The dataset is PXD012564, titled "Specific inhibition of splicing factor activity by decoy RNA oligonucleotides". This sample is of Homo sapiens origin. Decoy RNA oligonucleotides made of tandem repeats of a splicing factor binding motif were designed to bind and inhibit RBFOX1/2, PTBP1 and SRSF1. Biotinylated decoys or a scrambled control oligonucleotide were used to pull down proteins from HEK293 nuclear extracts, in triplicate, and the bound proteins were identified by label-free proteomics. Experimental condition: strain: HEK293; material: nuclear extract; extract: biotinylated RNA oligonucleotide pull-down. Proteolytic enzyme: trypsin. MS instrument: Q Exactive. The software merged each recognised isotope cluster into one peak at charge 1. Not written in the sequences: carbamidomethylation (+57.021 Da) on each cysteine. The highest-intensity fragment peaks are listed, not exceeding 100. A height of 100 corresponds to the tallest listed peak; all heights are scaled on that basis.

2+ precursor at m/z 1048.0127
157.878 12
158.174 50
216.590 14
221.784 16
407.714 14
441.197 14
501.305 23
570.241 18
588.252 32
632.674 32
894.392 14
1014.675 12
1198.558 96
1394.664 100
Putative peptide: ESELELPVPGAGGDGADPGLSK (weak, 60%); alternatively anything else (weak, 40%)
Measured neutral mass: 2094.011 Da
Labelled peaks: 1394.664: y16, 1198.558: y14, 588.252: b5, 501.305: y5, 570.241: b5-H2O, 441.197: b4-H2O